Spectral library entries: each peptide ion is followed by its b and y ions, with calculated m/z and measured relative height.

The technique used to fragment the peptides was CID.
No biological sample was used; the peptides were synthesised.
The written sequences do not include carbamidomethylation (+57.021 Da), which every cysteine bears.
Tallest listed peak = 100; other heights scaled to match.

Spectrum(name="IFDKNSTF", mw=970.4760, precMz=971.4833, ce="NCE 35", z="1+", m_z=np.array([376.187,468.209,504.282,596.304,618.325,705.357,711.331,806.404,858.399]), ab=np.array([13,1,20,21,64,46,49,100,7]), label=["b3","y4","b4","y5","b5","b6","y6","b7","y7"])

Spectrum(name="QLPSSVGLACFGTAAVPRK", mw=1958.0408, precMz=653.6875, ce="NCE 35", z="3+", m_z=np.array([242.150,400.267,499.335,553.792,570.372,589.311,612.335,641.409,645.853,674.364,723.898,742.457,767.414,799.478,810.930,853.478,859.456,906.975]), ab=np.array([3,2,2,3,3,6,2,16,3,26,7,1,4,3,2,1,100,2]), label=["b2","y3","y4","y10++","y5","y11++","b6","y6","y12++","y13++","y14++","y7","y15++","y8","y16++","b9","y17++","b18++"])

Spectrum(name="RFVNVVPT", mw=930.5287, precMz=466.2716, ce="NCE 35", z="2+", m_z=np.array([217.118,316.187,358.216,406.742,616.357,715.425]), ab=np.array([56,3,6,3,6,100]), label=["y2","y3","b6++","b7++","b5","b6"])

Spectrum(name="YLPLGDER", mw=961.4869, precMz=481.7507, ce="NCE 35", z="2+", m_z=np.array([277.155,304.162,343.677,374.207,476.210,589.294,659.340,686.347]), ab=np.array([31,6,100,2,3,1,2,84]), label=["b2","y2","y6++","b3","y4","y5","b6","y6"])

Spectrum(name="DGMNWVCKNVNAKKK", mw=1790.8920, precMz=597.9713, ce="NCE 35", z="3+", m_z=np.array([202.155,237.674,275.208,294.695,304.096,344.229,401.251,403.303,418.139,465.298,474.340,496.210,545.313,588.383,602.766,604.218,659.787,687.451,687.887,695.306,703.287,744.909,759.353,801.494,810.429,823.401,838.940,863.317,929.589,991.412,1089.620,1105.455,1204.524]), ab=np.array([3,2,7,3,7,3,5,5,7,12,30,10,55,55,23,13,12,8,72,12,12,100,8,17,13,83,7,10,3,3,3,3,2]), label=["y3++","y4++","y2","y5++","b3","y6++","y7++","y3","b4","y8++","y4","b8++","y9++","y5","b10++","b5","b11++","y6","y11++","b12++","b6","y12++","b13++","y7","y13++","b14++","y14++","b7","y8","b8","y9","b9","b10"])

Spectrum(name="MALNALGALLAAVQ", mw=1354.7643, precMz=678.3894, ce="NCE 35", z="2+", m_z=np.array([246.145,316.169,317.182,388.219,430.212,501.249,614.333,742.392,855.476,926.567,968.560,1039.597,1040.610,1110.634,1209.702]), ab=np.array([8,2,5,12,5,32,100,57,42,5,40,25,12,38,60]), label=["y2","b3","y3","y4","b4","b5","b6","b8","b9","y10","b10","b11","y11","b12","b13"])

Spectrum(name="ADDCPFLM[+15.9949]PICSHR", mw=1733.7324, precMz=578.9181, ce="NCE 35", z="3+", m_z=np.array([187.071,302.098,385.192,458.710,462.129,515.252,637.313,717.328,769.377,774.841,780.818,819.334,832.355,966.370]), ab=np.array([2,4,2,6,11,6,100,15,6,32,2,2,3,1]), label=["b2","b3","y6++","y7++","b4","y8++","y10++","y11++","y6","y12++","b13++","b7","y13++","b8"])

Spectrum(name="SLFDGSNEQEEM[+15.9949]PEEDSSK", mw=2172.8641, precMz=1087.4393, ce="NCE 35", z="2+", m_z=np.array([321.177,436.204,463.219,565.246,607.272,694.289,721.315,791.342,850.358,856.334,913.847,938.377,978.416,987.381,1043.923,1067.420,1107.459,1196.462,1236.501,1324.521,1383.537,1453.563,1567.606,1609.632,1654.638,1711.660,1738.675,1826.687,1853.702,1940.734]), ab=np.array([2,6,2,7,1,2,2,100,6,6,8,31,14,22,3,17,4,20,12,13,38,11,8,4,4,9,5,2,4,1]), label=["y3","y4","b4","y5","b6","y6","b7","y7","b8","y15++","y16++","y8","b9","y17++","y18++","y9","b10","y10","b11","y11","b12","y12","y13","b14","y14","y15","b15","y16","b16","b17"])

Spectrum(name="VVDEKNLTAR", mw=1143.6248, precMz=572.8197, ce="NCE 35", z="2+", m_z=np.array([175.119,199.144,246.156,314.171,347.204,351.716,416.238,443.214,460.288,473.751,485.764,523.285,685.352,702.426,798.436,831.468,899.483,946.495,970.520]), ab=np.array([5,8,5,17,15,7,28,12,15,100,2,37,6,31,4,21,2,55,3]), label=["y1","b2","y2","b3","y3","y6++","y7++","b4","y4","y8++","b9++","y9++","b6","y6","b7","y7","b8","y8","b9"])

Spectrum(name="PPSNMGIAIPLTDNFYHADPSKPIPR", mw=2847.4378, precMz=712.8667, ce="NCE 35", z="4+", m_z=np.array([385.256,397.748,427.563,482.309,514.600,559.309,584.250,586.625,640.841,656.671,694.365,697.334,768.371,771.397,794.488,828.910,879.434,881.455,917.802,935.976,970.472,984.502,1027.986,1041.044,1120.028]), ab=np.array([6,12,2,7,1,2,2,4,2,88,8,8,29,6,5,7,19,38,1,8,2,100,23,2,2]), label=["y3","y7++","y11+++","y4","y13+++","y10++","b6","y15+++","y11++","y17+++","y18+++","b7","b8","y13++","y7","y14++","y15++","b9","y25+++","y16++","b18++","y17++","b19++","y18++","b21++"])

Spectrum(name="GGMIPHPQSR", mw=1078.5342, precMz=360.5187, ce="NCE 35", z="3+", m_z=np.array([115.050,175.119,244.135,246.091,312.664,345.673,409.703,417.733,483.253,487.262,511.764]), ab=np.array([4,3,6,23,16,5,22,75,100,58,2]), label=["b2","y1","y4++","b3","y5++","b7++","b8++","y7++","y8++","y4","y9++"])

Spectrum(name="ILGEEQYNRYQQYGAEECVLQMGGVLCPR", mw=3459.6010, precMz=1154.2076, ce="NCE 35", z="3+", m_z=np.array([413.239,432.202,509.252,545.286,565.794,615.328,633.809,644.355,670.341,695.344,697.839,701.376,758.398,759.865,761.868,824.386,833.404,843.400,859.905,871.910,888.416,889.438,907.429,947.447,969.947,971.950,1017.497,1033.976,1036.471,1098.006,1103.548,1116.487,1130.581,1166.021,1179.537,1222.563,1229.649,1257.588,1266.611,1286.592,1314.609,1352.113,1380.623,1389.680,1394.670,1396.141,1409.134,1458.668,1460.170,1515.210,1518.723,1522.729,1524.692,1589.213,1595.226,1617.724,1647.765,1674.266,1685.792,1742.813,1775.824,1813.850,1942.893]), ab=np.array([1,31,2,22,1,3,2,6,2,1,1,17,42,19,3,3,2,6,3,5,3,32,6,8,3,5,31,9,12,6,12,13,25,5,3,16,11,3,4,36,6,46,23,5,10,9,11,45,34,100,6,9,6,5,60,4,3,1,4,1,1,2,2]), label=["b4","y3","y9++","y4","y10++","y11++","b10++","y5","b6","y12++","b11++","y6","y7","y13++","b12++","y14++","b7","b13++","y15++","b14++","y16++","y8","b15++","b8","y17++","b16++","y9","y18++","b17++","y19++","b9","b18++","y10","b19++","y20++","b20++","y11","y21++","b10","b21++","y22++","b22++","b23++","y12","b11","y23++","b24++","b25++","y24++","b26++","y13","b12","y25++","y26++","b27++","y27++","y14","y28++","b13","b14","y16","b15","b16"])

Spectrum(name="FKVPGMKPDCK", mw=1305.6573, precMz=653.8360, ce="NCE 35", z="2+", m_z=np.array([276.171,307.143,330.681,375.239,466.720,500.768,516.254,519.223,580.783,778.359,788.449,835.380,932.433,1000.528,1031.501,1159.596,1160.559]), ab=np.array([21,14,1,33,6,1,8,7,4,2,4,3,100,24,18,2,2]), label=["b2","y2","b6++","b3","y8++","b9++","y9++","y4","b10++","y6","b7","y7","y8","b9","y9","y10","b10"])